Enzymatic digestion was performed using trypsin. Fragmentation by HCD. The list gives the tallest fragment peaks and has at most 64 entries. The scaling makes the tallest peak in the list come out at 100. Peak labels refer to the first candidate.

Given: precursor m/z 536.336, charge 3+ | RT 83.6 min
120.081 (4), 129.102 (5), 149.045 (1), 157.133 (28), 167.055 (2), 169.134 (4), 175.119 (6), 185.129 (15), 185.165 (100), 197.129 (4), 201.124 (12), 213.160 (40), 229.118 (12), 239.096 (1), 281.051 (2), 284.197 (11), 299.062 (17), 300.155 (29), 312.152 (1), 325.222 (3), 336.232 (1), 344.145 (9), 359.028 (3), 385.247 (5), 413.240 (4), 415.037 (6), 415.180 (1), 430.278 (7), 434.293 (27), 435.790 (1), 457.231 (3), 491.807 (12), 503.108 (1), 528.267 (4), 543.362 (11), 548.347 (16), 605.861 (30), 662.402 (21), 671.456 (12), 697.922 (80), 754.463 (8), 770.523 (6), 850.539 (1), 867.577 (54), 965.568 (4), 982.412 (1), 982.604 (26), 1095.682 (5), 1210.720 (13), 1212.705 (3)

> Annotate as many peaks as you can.
int IA-CO	157.133
int PV-CO	169.134
y1	175.119
int IA	185.129
a2	185.165
int PV	197.129
int ID-CO	201.124
b2	213.160
int ID	229.118
b3	284.197
int AID	300.155
int PVK	325.222
y6++	336.232
int DID	344.145
int IAID	413.240
y4	430.278
y8++	434.293
int IDID	457.231
y9++	491.807
y5	543.362
y10++	548.347
y11++	605.861
y12++	662.402
y6	671.456
y13++	697.922
y14++	754.463
y7	770.523
y8	867.577
y9	982.604
y10	1095.682
y11	1210.720

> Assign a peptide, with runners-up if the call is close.
VIAIDIDPVKIALAR, probability 99%

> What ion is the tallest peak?
m/z 185.165 represents a2, namely the first 2 residues (VI), charge 1+, minus CO.

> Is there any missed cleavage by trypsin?
Missed sites: 1, after K10.